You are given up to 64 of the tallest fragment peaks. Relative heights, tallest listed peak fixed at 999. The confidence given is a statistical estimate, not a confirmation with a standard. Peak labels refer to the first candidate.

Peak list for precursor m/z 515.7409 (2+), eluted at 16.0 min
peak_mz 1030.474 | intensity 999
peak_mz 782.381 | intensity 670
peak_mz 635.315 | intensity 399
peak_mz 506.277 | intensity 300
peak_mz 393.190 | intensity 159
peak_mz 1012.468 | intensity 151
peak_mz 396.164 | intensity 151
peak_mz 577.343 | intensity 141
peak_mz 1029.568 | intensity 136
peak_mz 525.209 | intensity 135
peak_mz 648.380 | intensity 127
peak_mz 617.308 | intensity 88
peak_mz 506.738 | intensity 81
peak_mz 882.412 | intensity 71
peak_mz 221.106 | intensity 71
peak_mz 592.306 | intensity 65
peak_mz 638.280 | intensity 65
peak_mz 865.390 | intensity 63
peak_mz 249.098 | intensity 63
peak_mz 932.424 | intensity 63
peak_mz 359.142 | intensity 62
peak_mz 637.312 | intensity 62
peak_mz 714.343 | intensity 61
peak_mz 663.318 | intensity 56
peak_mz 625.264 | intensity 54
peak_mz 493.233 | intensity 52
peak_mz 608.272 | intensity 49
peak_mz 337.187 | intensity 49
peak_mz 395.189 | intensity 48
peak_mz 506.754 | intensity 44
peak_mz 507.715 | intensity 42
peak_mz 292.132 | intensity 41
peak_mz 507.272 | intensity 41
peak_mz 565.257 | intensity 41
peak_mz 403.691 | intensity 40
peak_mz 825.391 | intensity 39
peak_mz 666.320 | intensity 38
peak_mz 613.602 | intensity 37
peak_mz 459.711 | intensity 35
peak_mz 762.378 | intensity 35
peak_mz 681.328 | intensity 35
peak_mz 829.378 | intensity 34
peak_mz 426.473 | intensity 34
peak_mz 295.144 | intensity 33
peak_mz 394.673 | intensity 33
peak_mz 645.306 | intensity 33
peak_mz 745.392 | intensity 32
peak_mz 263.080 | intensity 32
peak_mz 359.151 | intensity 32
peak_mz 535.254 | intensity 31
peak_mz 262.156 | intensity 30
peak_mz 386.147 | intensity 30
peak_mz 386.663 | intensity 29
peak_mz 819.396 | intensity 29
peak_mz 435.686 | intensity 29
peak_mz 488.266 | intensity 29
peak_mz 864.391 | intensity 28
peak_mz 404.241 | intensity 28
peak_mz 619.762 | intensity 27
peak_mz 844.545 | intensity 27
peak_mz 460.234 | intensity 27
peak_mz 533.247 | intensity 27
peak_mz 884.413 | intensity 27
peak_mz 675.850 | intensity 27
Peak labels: 221.106 = a2; 249.098 = b2; 262.156 = y2; 393.190 = y3; 396.164 = b3; 460.234 = y7++; 488.266 = y4-H2O; 506.277 = y4; 506.738 = precursor-H2O++; 525.209 = b4; 617.308 = y5-H2O; 635.315 = y5; 782.381 = y6; 1030.474 = precursor
Peptide candidates: {"(pyro)-QHFELMSR": "very high"}
PTMs: cyclisation to pyroglutamate on the N-terminus
Precursor error: -2.9 ppm
Bond coverage: 6 of 7
Order not fixed by the main ion series: S7-R8

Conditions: Biological source: Akkermansia muciniphila ATCC BAA-835. Sample conditions: strain: ATCC BAA-835; treatment: monoculture; medium: BHI base medium; material: cell pellet; time: 24 h. Protease used: trypsin. Acquisition was done on timsTOF Pro.